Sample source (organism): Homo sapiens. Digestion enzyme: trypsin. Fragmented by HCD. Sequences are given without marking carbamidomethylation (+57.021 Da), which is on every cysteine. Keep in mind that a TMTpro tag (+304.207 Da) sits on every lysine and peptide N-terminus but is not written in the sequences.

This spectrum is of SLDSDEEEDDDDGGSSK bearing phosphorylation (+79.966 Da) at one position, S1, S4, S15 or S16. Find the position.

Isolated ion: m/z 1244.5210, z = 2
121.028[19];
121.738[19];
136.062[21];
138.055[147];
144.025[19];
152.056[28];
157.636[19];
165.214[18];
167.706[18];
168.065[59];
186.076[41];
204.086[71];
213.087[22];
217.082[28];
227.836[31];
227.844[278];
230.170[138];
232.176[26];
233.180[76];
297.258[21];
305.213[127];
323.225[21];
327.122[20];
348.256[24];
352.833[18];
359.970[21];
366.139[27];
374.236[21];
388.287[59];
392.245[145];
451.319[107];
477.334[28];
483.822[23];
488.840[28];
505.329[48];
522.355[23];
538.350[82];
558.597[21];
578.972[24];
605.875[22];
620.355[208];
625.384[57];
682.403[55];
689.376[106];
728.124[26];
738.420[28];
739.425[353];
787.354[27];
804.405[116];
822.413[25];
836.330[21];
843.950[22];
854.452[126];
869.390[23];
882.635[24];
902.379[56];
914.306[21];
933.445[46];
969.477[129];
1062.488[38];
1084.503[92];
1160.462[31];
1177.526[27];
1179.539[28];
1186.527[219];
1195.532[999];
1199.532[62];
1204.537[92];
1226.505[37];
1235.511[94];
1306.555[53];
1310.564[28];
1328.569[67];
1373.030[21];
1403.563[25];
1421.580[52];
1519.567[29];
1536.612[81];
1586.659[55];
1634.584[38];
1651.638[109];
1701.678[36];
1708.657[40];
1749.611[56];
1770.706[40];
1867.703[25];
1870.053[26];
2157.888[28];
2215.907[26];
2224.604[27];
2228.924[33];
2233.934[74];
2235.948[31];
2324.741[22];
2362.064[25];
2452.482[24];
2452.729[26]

Site assignment: S4 (SLDS(+79.97)DEEEDDDDGGSSK). The ion evidence from b1 at 392.245, b2 at 505.329 and b3 at 620.355 matches a modified S4 and not a modification on S1. Take y5 at 739.425, y6 at 854.452 and y7 at 969.477: this evidence fits S4 and not S15. ion(s): y5 at 739.425, y6 at 854.452 and y7 at 969.477 | fits: S4 | does not fit: S16.

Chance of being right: 99%
Ions assigned: intact tag at 305.213, b1 at 392.245, y1 at 451.319, a2 at 477.334, b2 at 505.329, y2 at 538.350, b3 at 620.355, y3 at 625.384, y4 at 682.403, b4-H3PO4 at 689.376, y5 at 739.425, b4 at 787.354, b5-H3PO4 at 804.405, y6 at 854.452, b5 at 902.379, b6-H3PO4 at 933.445, y7 at 969.477, b7-H3PO4 at 1062.488, y8 at 1084.503, b7 at 1160.462, precursor-H3PO4++ at 1195.532, y9 at 1199.532, precursor-H2O++ at 1235.511, b9-H3PO4 at 1306.555, y10-H2O at 1310.564, y10 at 1328.569, b10-H3PO4 at 1421.580, b10 at 1519.567, b11-H3PO4 at 1536.612, y12 at 1586.659, b11 at 1634.584, b12-H3PO4 at 1651.638, y13 at 1701.678, b13-H3PO4 at 1708.657, b12 at 1749.611, y14-H3PO4 at 1770.706